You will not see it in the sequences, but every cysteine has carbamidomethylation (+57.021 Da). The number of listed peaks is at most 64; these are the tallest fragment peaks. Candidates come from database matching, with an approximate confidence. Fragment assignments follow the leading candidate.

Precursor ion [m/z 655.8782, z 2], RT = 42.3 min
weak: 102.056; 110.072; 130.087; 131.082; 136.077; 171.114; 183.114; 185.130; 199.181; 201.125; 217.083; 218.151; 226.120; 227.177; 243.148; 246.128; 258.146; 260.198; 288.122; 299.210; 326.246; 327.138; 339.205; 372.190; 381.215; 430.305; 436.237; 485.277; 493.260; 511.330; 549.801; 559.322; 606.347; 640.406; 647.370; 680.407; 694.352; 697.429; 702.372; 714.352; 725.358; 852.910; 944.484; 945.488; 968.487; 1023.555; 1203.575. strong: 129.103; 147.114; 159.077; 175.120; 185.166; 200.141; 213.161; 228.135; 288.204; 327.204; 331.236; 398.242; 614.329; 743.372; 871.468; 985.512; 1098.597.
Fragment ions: y1 at 175.12 | y2 at 288.20 | y5 at 614.33 | y6 at 743.37 | y6++ at 372.19 | y7 at 871.47 | y7++ at 436.24 | y8 at 985.51 | y8++ at 493.26 | y9 at 1098.60 | y9++ at 549.80 | y10++ at 606.35 | b2 at 213.16 | b3 at 326.25 | b6 at 697.43 | b9 at 1023.56 | y6-H2O at 725.36 | y8-NH3 at 968.49 | b6-NH3 at 680.41 | a2 at 185.17 | precursor-NH3++ at 647.37 | int LL-CO at 199.18 | int LN-CO at 200.14 | int LL at 227.18 | int LN at 228.14 | int NK at 243.15 | int KE at 258.15 | int LNKE at 485.28 | imm(E) at 102.06
Candidate sequences:
1) VLLNKEPNDIR (very high, 99%)
Elemental formula: C57H99N17O18; Calculated monoisotopic mass: 1309.7354 Da; Precursor error: +4.9 ppm; Cleavages seen: 8 of 10; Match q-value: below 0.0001; Neutral mass: 1309.742 Da

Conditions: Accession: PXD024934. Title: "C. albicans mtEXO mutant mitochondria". The sample derives from Candida albicans. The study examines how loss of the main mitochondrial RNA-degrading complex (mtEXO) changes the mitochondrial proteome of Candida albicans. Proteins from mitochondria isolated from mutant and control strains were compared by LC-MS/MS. Recorded for this sample: material: isolated mitochondria; extract: FASP trypsin digest. Protease for the digest: trypsin. MS2 spectra: HCD, acquired on LTQ Orbitrap Elite.